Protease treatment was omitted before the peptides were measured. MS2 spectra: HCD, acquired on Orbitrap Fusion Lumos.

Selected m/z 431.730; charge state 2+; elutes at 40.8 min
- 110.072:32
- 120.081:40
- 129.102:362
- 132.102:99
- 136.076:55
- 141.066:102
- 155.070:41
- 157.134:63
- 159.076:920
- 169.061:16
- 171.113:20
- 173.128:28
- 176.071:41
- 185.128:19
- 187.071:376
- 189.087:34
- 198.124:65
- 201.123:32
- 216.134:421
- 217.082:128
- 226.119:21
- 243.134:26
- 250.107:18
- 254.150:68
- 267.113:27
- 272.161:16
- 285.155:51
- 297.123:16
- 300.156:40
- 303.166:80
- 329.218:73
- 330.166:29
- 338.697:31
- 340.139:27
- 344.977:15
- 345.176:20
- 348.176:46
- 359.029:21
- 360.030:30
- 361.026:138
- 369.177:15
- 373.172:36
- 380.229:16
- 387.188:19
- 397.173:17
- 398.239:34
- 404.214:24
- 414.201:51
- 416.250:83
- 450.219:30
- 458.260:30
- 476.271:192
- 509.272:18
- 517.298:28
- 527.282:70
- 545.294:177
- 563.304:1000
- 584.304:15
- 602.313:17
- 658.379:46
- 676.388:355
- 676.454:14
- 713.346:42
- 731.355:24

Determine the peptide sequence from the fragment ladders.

For the precursor at m/z 431.730 in charge state 2+, the neutral mass is 861.445 Da.

y-ion series, C-terminus onward, starting at 19.018 (water plus a proton):
y1 132.102: +113.084 = L/I
y3 348.176: +216.074 = a gap, perhaps C + L/I, or D + T, or E + S
y4 476.271: +128.095 = K
y5 563.304: +87.033 = S
y6 676.388: +113.084 = L/I
Step from the last y ion to MH+: 186.06 = a gap, perhaps W, or A + D, or E + G

b series, read from the N-terminus, beginning at a proton (1.007):
b(n) 187.071: +186.064 = a gap, perhaps W, or A + D, or E + G
b(n) 300.156: +113.085 = L/I
b(n) 387.188: +87.032 = S
b(n) 602.313: +215.125 = a gap, perhaps K + S
b(n) 731.355: +129.042 = E
Beyond the last b ion, up to the whole peptide (MH+, less water): 113.09 = L/I

Between the cleavages of b 602.313 and y 348.176, by the precursor mass: 87.03 = S

Combined: [186.064]LSKSEL. These steps give only the mass of each gap. Leu and Ile weigh the same, so both are written L.

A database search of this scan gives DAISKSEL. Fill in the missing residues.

Gap 186.064 -> DA (186.064)
The whole peptide comes to 861.444 Da, against 861.445 measured.

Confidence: 99%
Fragment assignments:
- 132.10: y1
- 157.13: internal AI-CO
- 159.08: a2
- 169.06: b2-H2O
- 173.13: internal IS-CO
- 185.13: internal AI
- 187.07: b2
- 189.09: internal SE-CO
- 198.12: internal SK-H2O
- 201.12: internal IS
- 216.13: internal SK
- 217.08: internal SE
- 243.13: y2-H2O
- 272.16: a3
- 285.16: internal SKS-H2O
- 300.16: b3
- 303.17: internal SKS
- 329.22: internal ISK
- 330.17: y3-H2O
- 338.70: y6^2
- 345.18: internal KSE
- 348.18: y3
- 369.18: b4-H2O
- 387.19: b4
- 416.25: internal ISKS
- 458.26: y4-H2O
- 476.27: y4
- 545.29: y5-H2O
- 563.30: y5
- 584.30: b6-H2O
- 602.31: b6
- 658.38: y6-H2O
- 676.39: y6
- 713.35: b7-H2O
- 731.36: b7